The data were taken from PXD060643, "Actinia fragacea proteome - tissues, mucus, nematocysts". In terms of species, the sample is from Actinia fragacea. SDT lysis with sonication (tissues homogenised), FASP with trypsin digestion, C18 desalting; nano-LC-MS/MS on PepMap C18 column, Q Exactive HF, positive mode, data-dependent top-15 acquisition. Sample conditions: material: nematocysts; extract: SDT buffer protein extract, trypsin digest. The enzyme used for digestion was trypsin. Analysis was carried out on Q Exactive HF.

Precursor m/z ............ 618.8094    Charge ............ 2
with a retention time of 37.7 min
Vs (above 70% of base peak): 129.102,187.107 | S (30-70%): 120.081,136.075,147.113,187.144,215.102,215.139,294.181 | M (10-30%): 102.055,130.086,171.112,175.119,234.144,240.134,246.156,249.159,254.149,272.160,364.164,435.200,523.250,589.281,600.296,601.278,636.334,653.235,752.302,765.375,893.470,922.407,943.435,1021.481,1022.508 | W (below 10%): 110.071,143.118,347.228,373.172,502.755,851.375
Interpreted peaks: {"147.113": "y(1) +K", "294.181": "y(2) +F", "523.250": "y(4) +ND", "636.334": "y(5) +L", "765.375": "y(6) +E", "893.470": "y(7) +K", "1022.508": "y(8) +E", "215.102": "b(2) +DV", "601.278": "b(5) +EKE", "943.435": "b(8) +LND", "129.102": "y(1)-H2O", "130.086": "y(1)-NH3", "502.755": "y(8)-H2O 2+", "187.107": "a(2)", "102.055": "Imm-E", "120.081": "Imm-F"}
Proposed peptides:
1. DVEKELNDFK [99%]
Mods: none | Molecular formula: C54H85N13O20 | Error: +0.7 ppm | Intensity explained: 57% | Backbone bonds with an ion: 7 of 9 | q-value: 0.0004 | Protein: UTP--glucose-1-phosphate uridylyltransferase (LOC116294383, A0A6P8HYV3) | Protein positions: 46-55 | Neutral mass: 1235.604 Da | Stretches of unproven order: D1-V2, N7-D8